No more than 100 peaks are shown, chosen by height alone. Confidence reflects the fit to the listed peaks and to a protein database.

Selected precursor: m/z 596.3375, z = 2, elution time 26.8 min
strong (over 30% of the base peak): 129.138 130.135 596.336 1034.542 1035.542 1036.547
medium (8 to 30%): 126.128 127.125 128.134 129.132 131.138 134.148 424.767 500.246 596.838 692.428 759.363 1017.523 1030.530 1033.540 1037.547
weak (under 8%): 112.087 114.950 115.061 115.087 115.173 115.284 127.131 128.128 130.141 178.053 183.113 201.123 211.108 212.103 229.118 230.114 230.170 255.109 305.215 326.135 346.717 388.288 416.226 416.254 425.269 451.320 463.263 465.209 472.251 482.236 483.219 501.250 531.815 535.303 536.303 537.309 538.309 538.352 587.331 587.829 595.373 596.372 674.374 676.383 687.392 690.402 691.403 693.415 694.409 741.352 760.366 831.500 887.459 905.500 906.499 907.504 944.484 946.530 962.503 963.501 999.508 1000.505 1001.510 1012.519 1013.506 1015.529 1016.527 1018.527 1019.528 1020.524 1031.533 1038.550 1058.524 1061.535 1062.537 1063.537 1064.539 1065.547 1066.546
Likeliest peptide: EVDRPGSK[+304.2071]
Probability: 0.99
Other candidates: none close
PTMs: a TMTpro tag on K8; Chemical formula: C44[13C]7H87N13[15N]2O17; Monoisotopic mass: 1190.6580 Da; Share of listed intensity explained: 58%; Cleavages seen: 6 of 7; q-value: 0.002; Source protein: Large ribosomal subunit protein uL3 (Rpl3, P27659); Protein positions: 59-66; Protein's organism: Mus musculus; Measured neutral mass: 1190.660 Da; Residues whose order the peaks leave open: P5-G6
Ion assignments: 112.087 [R-NH3 immonium]; 126.128 [reporter]; 127.125 [reporter]; 127.131 [reporter]; 128.128 [reporter]; 128.134 [reporter]; 129.132 [reporter]; 129.138 [reporter]; 130.135 [reporter]; 130.141 [reporter]; 131.138 [reporter]; 134.148 [reporter]; 201.123 [a2]; 211.108 [b2-H2O]; 229.118 [b2]; 305.215 [intact tag]; 326.135 [b3-H2O]; 346.717 [y4^2]; 416.254 [y5-NH3^2]; 424.767 [y5^2]; 425.269 [y5^2+i]; 451.320 [y1]; 472.251 [a4]; 482.236 [b4-H2O]; 483.219 [b4-NH3]; 500.246 [b4]; 501.250 [b4+i]; 531.815 [y7^2]; 538.352 [y2]; 587.331 [prec-H2O^2]; 587.829 [prec-H2O^2+i]; 596.336 [prec^2]; 596.838 [prec^2+i]; 692.428 [y4]; 741.352 [b7]; 831.500 [y5-NH3]; 946.530 [y6-NH3]

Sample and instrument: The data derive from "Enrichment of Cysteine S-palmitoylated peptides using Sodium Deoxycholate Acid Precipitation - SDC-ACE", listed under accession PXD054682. The study's record names Acyrthosiphon pisum and Mus musculus. The peptides result from digestion with trypsin. MS/MS fragmentation: HCD.